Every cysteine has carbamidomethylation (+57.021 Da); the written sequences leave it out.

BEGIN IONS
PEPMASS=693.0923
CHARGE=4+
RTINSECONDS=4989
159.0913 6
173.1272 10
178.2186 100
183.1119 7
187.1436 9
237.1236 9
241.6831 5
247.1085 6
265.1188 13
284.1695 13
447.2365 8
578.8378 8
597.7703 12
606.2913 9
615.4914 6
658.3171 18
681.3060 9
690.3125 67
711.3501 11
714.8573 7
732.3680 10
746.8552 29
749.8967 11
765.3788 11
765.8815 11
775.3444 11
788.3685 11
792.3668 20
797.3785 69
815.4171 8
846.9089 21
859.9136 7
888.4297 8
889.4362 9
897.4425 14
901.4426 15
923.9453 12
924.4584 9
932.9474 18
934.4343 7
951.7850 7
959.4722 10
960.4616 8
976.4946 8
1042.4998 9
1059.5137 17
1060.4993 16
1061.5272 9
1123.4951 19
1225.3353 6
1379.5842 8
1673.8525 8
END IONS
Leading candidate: YTLNNWLATVTLGQAGM[+15.9949]HATYYHK
Assignment confidence: near certain, 99%
PTMs: oxidation on M17
Formula: C126H185N33O36S
Error: +0.7 ppm
Explained intensity: 68%
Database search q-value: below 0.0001
Taxon: Homo sapiens
Neutral mass: 2768.340 Da
Order not shown by the fragments: Y1-T2, L3-N5, G13-Q14, G16-A19, T20-Y21, H23-K24
Fragment ions:
  159.0913 imm(W)
  237.1236 a2
  247.1085 b2-H2O
  265.1188 b2
  284.1695 y2
  447.2365 y3
  597.7703 y10^2
  606.2913 b5
  658.3171 y12-CH4SO^2
  681.3060 y12-H2O^2
  690.3125 y12^2
  711.3501 y5
  714.8573 y13-CH4SO^2
  746.8552 y13^2
  765.3788 y14-CH4SO^2
  765.8815 y14-CH4SO^2 iso1
  775.3444 b6-NH3
  788.3685 y14-H2O^2
  792.3668 b6
  797.3785 y14^2
  846.9089 y15^2
  888.4297 b7-NH3
  889.4362 b7-NH3 iso1
  897.4425 y16^2
  901.4426 y7-H2O
  923.9453 y17-H2O^2
  924.4584 y17-NH3^2
  932.9474 y17^2
  959.4722 b8-NH3
  976.4946 b8
  1059.5137 b9-H2O
  1060.4993 b9-NH3
  1123.4951 y9

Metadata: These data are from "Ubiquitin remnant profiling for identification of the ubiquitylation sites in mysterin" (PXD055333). Derived from Homo sapiens. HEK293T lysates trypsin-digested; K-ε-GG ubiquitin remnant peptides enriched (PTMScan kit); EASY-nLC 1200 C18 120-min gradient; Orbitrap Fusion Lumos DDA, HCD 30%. Peptides were produced with trypsin as the protease. Spectra from Orbitrap Fusion Lumos, fragmentation method HCD.